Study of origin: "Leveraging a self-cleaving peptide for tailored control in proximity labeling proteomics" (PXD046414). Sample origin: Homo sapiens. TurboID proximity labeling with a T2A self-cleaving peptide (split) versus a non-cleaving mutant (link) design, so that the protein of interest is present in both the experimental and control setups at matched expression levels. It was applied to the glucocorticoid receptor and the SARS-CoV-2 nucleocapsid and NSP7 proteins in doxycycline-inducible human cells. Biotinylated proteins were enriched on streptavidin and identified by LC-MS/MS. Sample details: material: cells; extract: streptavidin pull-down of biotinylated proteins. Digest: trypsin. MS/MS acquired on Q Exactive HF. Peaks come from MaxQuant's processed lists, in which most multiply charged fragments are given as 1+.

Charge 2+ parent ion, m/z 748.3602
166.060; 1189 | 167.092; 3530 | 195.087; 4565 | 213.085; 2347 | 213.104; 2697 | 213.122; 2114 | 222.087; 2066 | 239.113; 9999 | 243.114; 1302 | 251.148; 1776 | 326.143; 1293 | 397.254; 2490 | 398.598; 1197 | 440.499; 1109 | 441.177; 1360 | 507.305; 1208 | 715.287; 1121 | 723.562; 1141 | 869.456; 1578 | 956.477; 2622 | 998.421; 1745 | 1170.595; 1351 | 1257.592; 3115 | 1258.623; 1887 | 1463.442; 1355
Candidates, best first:
1. THSDVSSEQQHLK (prob. 99%)
Mods: none
Elemental formula: C61H98N20O24
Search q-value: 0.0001
Protein match: Glucocorticoid receptor (NR3C1, P04150)
Residues: 159-171
Protein's organism: Homo sapiens
Marked peaks: 239.113: b(2)+; 251.148: int(HL); 326.143: b(3)+; 397.254: y(3)+; 441.177: b(4)+; 507.305: y(4)-H2O+; 869.456: y(7)+; 956.477: y(8)+; 1170.595: y(10)+; 1257.592: y(11)+